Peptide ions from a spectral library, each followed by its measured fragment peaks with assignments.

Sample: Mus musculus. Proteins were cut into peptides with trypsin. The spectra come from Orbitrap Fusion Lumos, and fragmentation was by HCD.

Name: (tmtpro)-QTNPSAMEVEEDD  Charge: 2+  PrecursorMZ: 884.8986
104.05 ... 0.071 imm. M
167.08 ... 0.090
178.26 ... 0.118
201.12 ... 0.102 int EV-CO
227.07 ... 0.051
229.12 ... 0.153 int EV
231.10 ... 0.058 int EE-CO
238.12 ... 0.128
241.08 ... 0.144 int EE-H2O
249.07 ... 0.161 y(2)
259.09 ... 0.110 int EE
261.09 ... 0.197 int ME
315.68 ... 0.073
324.69 ... 0.068
332.13 ... 0.055 int AME
356.11 ... 0.112
358.16 ... 0.050 int EVE
360.10 ... 0.052 y(3)-H2O
360.16 ... 0.048 int MEV
373.21 ... 0.062
399.21 ... 0.124
407.72 ... 0.467
416.73 ... 0.062
433.27 ... 0.249 b(1)
434.73 ... 0.080
443.24 ... 0.461
452.25 ... 0.068
516.21 ... 0.118 int PSAME
534.32 ... 0.144 b(2)
620.37 ... 0.109 a(3)
630.35 ... 0.081 b(3)-H2O
648.36 ... 1.000 b(3)
804.46 ... 0.067 a(5)
814.44 ... 0.103 b(5)-H2O
832.45 ... 0.253 b(5)
875.49 ... 0.116 a(6)
903.49 ... 0.524 b(6)
1034.53 ... 0.182 b(7)
1163.57 ... 0.296 b(8)
1262.64 ... 0.065 b(9)
Conf.: confident